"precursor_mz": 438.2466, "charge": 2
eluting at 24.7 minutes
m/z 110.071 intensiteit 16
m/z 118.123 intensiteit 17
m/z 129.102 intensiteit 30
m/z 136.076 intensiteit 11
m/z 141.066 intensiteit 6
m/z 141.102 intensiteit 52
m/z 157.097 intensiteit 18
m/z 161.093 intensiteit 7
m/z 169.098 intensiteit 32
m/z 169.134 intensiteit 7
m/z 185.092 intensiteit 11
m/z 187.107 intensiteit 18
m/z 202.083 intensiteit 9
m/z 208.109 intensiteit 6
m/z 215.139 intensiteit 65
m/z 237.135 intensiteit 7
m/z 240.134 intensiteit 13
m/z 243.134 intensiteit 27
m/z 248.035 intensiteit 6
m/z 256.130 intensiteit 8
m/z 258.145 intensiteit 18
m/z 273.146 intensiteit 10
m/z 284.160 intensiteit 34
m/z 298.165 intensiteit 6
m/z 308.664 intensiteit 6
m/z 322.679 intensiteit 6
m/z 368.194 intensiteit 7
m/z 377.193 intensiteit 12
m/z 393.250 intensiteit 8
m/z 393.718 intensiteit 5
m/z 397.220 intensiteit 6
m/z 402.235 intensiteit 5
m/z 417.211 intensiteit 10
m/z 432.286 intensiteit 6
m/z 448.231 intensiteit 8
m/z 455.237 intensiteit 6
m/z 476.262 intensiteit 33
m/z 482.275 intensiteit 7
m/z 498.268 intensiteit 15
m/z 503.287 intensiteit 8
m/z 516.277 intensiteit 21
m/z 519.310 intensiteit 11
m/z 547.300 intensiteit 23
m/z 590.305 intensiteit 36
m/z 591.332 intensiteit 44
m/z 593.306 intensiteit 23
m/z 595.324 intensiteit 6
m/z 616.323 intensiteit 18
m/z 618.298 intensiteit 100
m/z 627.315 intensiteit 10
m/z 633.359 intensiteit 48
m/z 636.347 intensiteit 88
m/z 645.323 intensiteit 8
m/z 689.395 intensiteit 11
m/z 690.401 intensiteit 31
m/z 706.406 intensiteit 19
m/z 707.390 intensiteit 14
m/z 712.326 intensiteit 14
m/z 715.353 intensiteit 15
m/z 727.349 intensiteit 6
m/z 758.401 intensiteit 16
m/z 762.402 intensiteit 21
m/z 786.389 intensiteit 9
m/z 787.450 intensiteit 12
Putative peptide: LENSSKVV (99%)
PTMs: none
Elemental formula: C37H66N10O14
Theoretical neutral mass: 874.4760 Da
Bond coverage: 5 of 7
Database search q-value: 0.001
Measured neutral mass: 874.479 Da
What each peak is:
- 215.139: a2
- 243.134: b2
- 308.664: y6-17^2+
- 432.286: y4
- 519.310: y5
- 616.323: y6-17
- 633.359: y6
- 758.401: b7
- 762.402: y7

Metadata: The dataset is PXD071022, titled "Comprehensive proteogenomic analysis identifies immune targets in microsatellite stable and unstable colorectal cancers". Biological source: Homo sapiens. Experimental condition: material: primary tumor tissue (large intestine); clinical group: mucinous adenocarcinoma; extract: HLA class I peptides (W6/32 immunoprecipitation). Sample preparation did not include digestion with a protease. Tandem mass spectra were obtained on Orbitrap Ascend.